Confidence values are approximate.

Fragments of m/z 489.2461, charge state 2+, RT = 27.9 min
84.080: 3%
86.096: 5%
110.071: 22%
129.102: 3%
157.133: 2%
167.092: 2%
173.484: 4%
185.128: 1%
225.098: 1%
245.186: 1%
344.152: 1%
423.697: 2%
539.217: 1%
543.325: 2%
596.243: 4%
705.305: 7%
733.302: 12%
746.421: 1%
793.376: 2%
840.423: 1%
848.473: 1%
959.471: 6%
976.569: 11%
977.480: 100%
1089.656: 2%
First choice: HSDAQGHLL (confident, 99%)
PTMs: none | Calculated mass: 976.4726 Da | Mass error: +5.1 ppm | Backbone bonds with an ion: 6 of 8 | Protein's organism: Homo sapiens | Neutral mass: 976.478 Da | Stretches of unproven order: D3-Q5
Annotation: y2 +LL = 245.186 | y8 = 840.423 | b2 +HS = 225.098 | b5 +DAQ = 539.217 | b6 +G = 596.243 | b7 +H = 733.302 | b8 2+ +L = 423.697 | a7 = 705.305 | parent = 977.480 | Imm-L/I = 86.096 | Imm-H = 110.071

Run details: The biological source of the sample is Homo sapiens. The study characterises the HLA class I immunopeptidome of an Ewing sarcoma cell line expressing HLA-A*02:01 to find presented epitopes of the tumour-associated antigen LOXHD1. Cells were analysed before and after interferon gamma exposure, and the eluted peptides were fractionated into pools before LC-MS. The workflow contained no protease digestion step. Mass spectrometer: Orbitrap Fusion.